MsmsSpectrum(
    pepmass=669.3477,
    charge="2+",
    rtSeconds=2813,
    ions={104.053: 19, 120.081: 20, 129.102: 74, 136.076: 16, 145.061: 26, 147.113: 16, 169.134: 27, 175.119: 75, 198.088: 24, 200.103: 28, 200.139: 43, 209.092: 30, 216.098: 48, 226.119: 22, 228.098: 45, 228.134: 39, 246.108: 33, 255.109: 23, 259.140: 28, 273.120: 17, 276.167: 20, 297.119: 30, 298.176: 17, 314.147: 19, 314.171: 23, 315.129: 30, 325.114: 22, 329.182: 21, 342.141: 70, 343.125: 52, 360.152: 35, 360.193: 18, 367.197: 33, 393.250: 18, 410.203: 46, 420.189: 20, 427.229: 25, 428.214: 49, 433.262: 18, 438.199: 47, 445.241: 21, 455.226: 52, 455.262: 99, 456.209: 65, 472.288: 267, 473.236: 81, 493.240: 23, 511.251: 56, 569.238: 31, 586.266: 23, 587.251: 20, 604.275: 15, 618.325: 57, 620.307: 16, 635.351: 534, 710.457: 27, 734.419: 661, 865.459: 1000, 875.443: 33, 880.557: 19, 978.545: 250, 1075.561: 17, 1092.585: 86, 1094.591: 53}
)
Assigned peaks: 175.12: y1 +R | 276.17: y2 +T | 472.29: y4 +PV | 635.35: y5 +Y | 734.42: y6 +V | 865.46: y7 +M | 978.55: y8 +L | 1092.59: y9 +N | 145.06: b2 +SG | 246.11: b3 +T | 360.15: b4 +N | 473.24: b5 +L | 604.28: b6 +M | 259.14: y2-NH3 | 455.26: y4-NH3 | 618.33: y5-NH3 | 1075.56: y9-NH3 | 228.10: b3-H2O | 342.14: b4-H2O | 343.13: b4-NH3 | 455.23: b5-H2O | 456.21: b5-NH3 | 586.27: b6-H2O | 587.25: b6-NH3 | 445.24: a5 | 198.09: int(TN-H2O) | 200.14: int(NL-CO) | 216.10: int(TN) | 228.13: int(NL) | 255.11: int(GTN-H2O) | 273.12: int(GTN) | 298.18: int(PVT) | 329.18: int(TNL) | 360.19: int(VYP) | 104.05: imm. M | 136.08: imm. Y
Peptide call: SGTNLMVYPVTR [99%]
Chemical formula: C58H96N16O18S | Calculated monoisotopic mass: 1336.6809 Da | Precursor mass error: -0.1 ppm | Backbone bonds with an ion: 9 of 11 | Neutral mass: 1336.681 Da

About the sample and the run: Taxon: Schistosoma mansoni. The sample: material: esophageal fragment; time: adult, 45 days after mouse infection. Digest: trypsin.